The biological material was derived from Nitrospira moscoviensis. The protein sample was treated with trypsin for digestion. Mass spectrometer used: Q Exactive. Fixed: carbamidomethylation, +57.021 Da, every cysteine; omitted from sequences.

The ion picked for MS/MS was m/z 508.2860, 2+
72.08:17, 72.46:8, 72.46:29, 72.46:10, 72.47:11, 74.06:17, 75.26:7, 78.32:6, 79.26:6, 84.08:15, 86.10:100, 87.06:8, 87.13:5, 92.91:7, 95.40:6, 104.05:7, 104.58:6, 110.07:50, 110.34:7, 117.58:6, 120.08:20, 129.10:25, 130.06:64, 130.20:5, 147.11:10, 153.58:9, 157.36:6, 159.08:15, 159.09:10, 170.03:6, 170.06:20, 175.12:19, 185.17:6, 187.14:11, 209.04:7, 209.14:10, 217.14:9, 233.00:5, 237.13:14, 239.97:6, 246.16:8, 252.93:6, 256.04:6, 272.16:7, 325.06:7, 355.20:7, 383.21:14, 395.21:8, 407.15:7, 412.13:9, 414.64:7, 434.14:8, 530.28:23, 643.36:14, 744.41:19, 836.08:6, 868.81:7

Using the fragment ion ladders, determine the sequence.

Precursor record: m/z 508.2860 | charge 2+ | neutral mass 1014.557 Da.

y ions, from the C-terminus, starting at water plus a proton (19.018):
y1 175.12: +156.10 = R
y2 246.16: +71.04 = A
y3 383.21: +137.05 = H
y4 530.28: +147.07 = F
y5 643.36: +113.08 = L/I
y6 744.41: +101.05 = T
Subtracting the last y ion from MH+: 271.15 = an unread stretch

The b ladder begins at 1.007 (a proton) and is read from the N-terminus:
b2 159.08: +158.07 = tentatively A + S, or G + T, order unknown
b3 272.16: +113.08 = L/I

That gives <158.07>LTLFHAR; these steps do not settle the rest. Read L as L or I.

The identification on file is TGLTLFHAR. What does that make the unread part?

158.07 = TG (calculated 158.069)
Total: 1014.561 Da calculated, 1014.557 Da from the precursor.

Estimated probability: 0.99
Fragment assignments: y1 (175.12), y2 (246.16), y3 (383.21), y4 (530.28), y5 (643.36), y6 (744.41), b2 (159.08), b3 (272.16), b4-H2O (355.20), a1 (74.06), immonium L/I (86.10), immonium H (110.07), immonium F (120.08)